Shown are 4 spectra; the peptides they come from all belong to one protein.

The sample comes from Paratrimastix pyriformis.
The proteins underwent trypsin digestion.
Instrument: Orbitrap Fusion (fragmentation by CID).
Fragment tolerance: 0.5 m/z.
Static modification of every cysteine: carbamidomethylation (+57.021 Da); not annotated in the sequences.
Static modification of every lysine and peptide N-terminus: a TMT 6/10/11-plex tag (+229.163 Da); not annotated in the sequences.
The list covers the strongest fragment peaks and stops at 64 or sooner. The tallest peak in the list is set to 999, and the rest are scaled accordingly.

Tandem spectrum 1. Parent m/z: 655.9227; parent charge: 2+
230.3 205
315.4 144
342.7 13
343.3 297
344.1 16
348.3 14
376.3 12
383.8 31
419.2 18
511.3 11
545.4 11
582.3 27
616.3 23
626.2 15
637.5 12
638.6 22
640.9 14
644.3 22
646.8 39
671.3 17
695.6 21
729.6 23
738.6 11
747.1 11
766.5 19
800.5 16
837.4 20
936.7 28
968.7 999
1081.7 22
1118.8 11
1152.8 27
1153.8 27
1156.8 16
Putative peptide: IPAALAAVSIR - 0.99
Assigned peaks: 315.4: a1 | 343.3: b1 | 582.3: b4 | 616.3: y6 | 646.8: prec-H2O++ | 695.6: b5 | 729.6: y7 | 766.5: b6 | 837.4: b7 | 936.7: b8 | 968.7: y10

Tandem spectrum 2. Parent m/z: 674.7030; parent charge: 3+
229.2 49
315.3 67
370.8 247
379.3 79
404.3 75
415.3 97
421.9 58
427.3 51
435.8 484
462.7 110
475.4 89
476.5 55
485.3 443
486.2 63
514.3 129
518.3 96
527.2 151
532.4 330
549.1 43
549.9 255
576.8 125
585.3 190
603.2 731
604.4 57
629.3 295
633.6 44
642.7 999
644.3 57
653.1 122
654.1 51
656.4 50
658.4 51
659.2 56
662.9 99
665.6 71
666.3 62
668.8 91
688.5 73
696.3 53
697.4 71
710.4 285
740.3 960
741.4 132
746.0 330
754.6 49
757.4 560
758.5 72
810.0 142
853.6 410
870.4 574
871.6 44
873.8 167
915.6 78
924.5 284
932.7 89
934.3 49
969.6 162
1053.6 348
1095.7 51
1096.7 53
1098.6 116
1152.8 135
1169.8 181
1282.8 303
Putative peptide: GQVDQLVEALHAQQTR - 0.99
Assigned peaks: 370.8: y6++ | 404.3: y3 | 415.3: b2 | 427.3: y7++ | 435.8: b6++ | 462.7: y8++ | 485.3: b7++ | 514.3: b3 | 518.3: y9-H2O++ | 527.2: y9++ | 532.4: y4 | 549.9: b8++ | 585.3: b9++ or y5-H2O | 603.2: y5 | 604.4: y5 13C | 629.3: b4 | 668.8: prec-H2O+++ | 688.5: y12-H2O++ | 697.4: y12++ | 710.4: b11++ | 740.3: y6 | 741.4: y6 13C | 746.0: b12++ | 757.4: b5 | 758.5: b5 13C | 810.0: b13++ | 853.6: y7 | 870.4: b6 | 871.6: b6 13C | 873.8: b14++ | 915.6: b15-H2O++ | 924.5: y8 or b15++ | 969.6: b7 | 1053.6: y9 | 1098.6: b8 | 1152.8: y10 | 1169.8: b9 | 1282.8: b10

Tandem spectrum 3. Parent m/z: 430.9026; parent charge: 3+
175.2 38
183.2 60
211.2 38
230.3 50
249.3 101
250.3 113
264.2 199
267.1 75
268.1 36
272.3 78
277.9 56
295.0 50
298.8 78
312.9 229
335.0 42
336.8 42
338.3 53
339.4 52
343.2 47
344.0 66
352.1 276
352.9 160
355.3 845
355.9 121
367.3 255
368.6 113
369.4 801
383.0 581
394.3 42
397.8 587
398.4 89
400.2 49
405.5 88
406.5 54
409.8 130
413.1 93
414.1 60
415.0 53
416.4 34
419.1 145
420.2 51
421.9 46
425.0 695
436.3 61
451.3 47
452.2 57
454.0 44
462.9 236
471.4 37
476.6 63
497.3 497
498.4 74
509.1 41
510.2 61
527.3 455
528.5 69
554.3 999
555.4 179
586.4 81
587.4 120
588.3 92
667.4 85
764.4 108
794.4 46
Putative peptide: HCPLGPQPR - 0.99
Assigned peaks: 175.2: y1 | 249.3: y4++ | 264.2: b2++ | 272.3: y2 | 312.9: b3++ | 367.3: b1 | 369.4: b4++ | 383.0: y7++ | 397.8: b5++ | 400.2: y3 | 425.0: prec-H2O+++ | 462.9: y8++ | 497.3: y4 | 498.4: y4 13C | 527.3: b2 | 554.3: y5 | 555.4: y5 13C | 667.4: y6 | 764.4: y7 | 794.4: b5

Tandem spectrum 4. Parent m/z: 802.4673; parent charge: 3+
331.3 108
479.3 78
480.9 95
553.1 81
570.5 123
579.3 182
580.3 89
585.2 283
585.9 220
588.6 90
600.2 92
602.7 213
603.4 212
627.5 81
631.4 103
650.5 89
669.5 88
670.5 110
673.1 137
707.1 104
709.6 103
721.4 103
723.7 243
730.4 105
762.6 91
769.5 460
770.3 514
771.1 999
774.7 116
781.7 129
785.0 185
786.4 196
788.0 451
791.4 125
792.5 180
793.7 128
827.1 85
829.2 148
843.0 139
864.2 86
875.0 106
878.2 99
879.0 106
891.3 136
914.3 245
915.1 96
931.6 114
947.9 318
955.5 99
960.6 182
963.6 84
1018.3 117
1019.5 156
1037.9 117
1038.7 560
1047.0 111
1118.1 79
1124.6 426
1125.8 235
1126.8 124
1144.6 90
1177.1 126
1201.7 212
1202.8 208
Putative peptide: TPARPLPIEGPSPAAAAPLPPR - 0.99
Assigned peaks: 331.3: b1 | 579.3: y5 | 580.3: y5 13C | 631.4: b10++ | 650.5: y6 | 721.4: y7 | 723.7: b12++ | 771.1: y16++ | 792.5: y8 | 843.0: b15++ | 914.3: b17++ | 960.6: y10 | 1019.5: b19++ | 1144.6: y12 | 1201.7: y13

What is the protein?
FMP27/BLTP2/Hobbit GFWDK motif-containing RBG unit domain-containing protein (PAPYR_8080, A0ABQ8UFG2).